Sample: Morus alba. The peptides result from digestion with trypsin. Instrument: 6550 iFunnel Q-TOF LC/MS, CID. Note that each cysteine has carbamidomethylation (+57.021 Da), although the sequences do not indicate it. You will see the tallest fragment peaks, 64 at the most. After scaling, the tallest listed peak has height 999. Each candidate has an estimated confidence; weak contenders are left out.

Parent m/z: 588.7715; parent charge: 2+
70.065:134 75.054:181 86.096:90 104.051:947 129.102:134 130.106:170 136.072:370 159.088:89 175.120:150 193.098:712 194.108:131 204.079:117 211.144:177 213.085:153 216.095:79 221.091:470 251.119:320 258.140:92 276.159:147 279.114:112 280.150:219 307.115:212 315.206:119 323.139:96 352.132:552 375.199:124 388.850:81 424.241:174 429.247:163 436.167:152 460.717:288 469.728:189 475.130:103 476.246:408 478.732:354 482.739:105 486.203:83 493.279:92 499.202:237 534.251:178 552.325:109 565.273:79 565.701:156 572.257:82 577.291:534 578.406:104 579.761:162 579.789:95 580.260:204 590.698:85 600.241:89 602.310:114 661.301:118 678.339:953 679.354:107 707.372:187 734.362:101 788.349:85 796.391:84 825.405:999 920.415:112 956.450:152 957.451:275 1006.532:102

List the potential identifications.
GYMFTTTAER, firm

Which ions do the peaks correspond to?
825.405 = y7, 678.339 = y6, 104.051 = immonium M, 193.098 = a2, 352.132 = b3, 577.291 = y5, 221.091 = b2, 476.246 = y4, 478.732 = y8(2+), 251.119 = MF-28 internal, 499.202 = b4, 280.150 = y5-18(2+), 580.260 = p-17(2+), 469.728 = y8-18(2+), 579.761 = p-18(2+), 956.450 = y8, 175.120 = y1, 375.199 = y3, 279.114 = MF internal, 600.241 = b5, 572.257 = a5

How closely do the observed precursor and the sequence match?
From the calculated m/z, 588.7713, an error of +0.3 ppm follows.

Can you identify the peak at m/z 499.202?
At m/z 499.202: b4, corresponding to the first 4 residues (GYMF), charge 1+.

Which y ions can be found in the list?
y1, y3, y4, y5, y6, y7 and y8.

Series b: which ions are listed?
b2, b3, b4 and b5.